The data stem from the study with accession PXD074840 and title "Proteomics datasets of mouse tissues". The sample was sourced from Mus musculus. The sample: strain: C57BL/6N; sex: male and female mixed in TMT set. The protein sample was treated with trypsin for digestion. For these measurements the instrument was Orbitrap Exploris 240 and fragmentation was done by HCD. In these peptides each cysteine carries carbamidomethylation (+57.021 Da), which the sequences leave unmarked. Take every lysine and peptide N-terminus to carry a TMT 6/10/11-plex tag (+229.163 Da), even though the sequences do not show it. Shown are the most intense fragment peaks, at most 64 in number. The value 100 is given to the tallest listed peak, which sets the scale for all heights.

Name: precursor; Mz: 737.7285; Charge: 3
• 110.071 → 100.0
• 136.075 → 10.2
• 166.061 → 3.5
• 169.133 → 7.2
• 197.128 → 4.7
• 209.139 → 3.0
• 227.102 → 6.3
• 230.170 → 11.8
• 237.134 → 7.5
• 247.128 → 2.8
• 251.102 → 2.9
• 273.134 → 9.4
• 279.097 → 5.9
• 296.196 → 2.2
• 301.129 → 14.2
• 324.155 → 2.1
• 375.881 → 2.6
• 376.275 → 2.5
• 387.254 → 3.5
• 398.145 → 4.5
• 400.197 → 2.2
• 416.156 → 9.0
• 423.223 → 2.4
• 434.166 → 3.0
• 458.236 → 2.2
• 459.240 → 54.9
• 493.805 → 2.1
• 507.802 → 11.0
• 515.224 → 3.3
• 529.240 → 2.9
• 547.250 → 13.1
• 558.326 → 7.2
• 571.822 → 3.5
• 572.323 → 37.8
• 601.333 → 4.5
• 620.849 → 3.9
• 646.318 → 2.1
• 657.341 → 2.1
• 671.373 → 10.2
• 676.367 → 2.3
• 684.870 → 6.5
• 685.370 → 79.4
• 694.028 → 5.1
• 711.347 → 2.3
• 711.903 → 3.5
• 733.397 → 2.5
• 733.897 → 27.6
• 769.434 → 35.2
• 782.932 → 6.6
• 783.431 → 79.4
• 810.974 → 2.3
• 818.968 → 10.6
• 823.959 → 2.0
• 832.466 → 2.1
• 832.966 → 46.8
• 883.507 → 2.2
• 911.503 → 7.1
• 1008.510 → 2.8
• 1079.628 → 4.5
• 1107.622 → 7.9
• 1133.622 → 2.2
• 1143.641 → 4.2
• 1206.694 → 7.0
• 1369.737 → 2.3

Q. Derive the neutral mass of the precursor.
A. 2210.164 Da, where the mass equals 3 times (m/z − 1.00728).

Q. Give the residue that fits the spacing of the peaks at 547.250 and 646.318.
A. The match is valine (V): gap 99.068, residue mass 99.068.

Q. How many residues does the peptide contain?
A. Length: 16 residues.

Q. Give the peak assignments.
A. 110.071 = imm. H, 685.370 = b9 2+, 783.431 = b11 2+, 459.240 = b3, 832.966 = b12 2+, 572.323 = b7 2+, 733.897 = b10 2+, 301.129 = HY internal, 547.250 = y4, 230.170 = whole tag, 507.802 = b6 2+, 136.075 = imm. Y, 273.134 = HY-CO internal, 416.156 = HYD internal, 237.134 = VH internal, 169.133 = PV-CO internal, 911.503 = PTKEPE internal, 227.102 = EP internal, 279.097 = YD internal, 197.128 = PV internal, 1143.641 = b7, 620.849 = b8 2+, 515.224 = VHYD internal, 209.139 = VH-CO internal, 251.102 = YD-CO internal, 529.240 = y4-H2O, 247.128 = y2, 423.223 = PEPV internal, 1369.737 = b9, 676.367 = b9-H2O 2+, 711.347 = PVVHYD internal, 296.196 = PVV internal, 400.197 = VHY internal, 657.341 = b5, 324.155 = PEP internal, 646.318 = y5, 823.959 = b12-H2O 2+

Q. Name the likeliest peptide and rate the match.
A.
- GGDPTKEPEPVVHYDI, near certain, 99%

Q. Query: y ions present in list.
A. y2, y4 and y5.

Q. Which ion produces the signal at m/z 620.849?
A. The peak at m/z 620.849 is assigned to b8 2+, which represents the first 8 residues (GGDPTKEP), charge 2+.

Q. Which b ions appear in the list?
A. b3, b5, b6, b7, b8, b9, b10, b11 and b12.